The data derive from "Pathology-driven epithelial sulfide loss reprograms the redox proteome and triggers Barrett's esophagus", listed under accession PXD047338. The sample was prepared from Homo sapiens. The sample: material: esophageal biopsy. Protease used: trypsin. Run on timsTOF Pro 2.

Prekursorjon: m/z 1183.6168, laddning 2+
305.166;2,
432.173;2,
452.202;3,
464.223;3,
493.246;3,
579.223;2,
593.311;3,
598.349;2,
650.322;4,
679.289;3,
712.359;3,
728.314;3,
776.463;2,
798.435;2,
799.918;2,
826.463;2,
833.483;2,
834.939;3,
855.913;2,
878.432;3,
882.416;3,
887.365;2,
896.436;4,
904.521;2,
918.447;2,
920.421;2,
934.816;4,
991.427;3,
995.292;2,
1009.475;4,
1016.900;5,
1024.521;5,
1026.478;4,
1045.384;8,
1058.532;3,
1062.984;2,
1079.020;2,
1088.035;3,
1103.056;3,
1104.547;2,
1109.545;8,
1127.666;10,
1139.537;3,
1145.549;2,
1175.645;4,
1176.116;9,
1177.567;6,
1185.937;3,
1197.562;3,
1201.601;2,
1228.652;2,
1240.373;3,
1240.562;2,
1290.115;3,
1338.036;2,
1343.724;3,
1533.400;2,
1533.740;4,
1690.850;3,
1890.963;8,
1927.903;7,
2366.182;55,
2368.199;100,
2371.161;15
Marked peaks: y6 776.463, y15^2+ 799.918, y7 833.483, b8-H2O 878.432, b8 896.436, b10 1024.521, b11 1139.537, b12 1240.562, b15 1533.740
Top hit: VFYSITGQGADTPPVGVFIIER, 0.90
PTMs: none; Theoretical neutral mass: 2365.2318 Da; Precursor mass error: -5.4 ppm; Intensity explained: 7%; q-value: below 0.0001; Protein: Cadherin-1 (CDH1, P12830); Species: Homo sapiens; Order taken from the database: V1-G7, G9-A10, P13-V15, V17-R22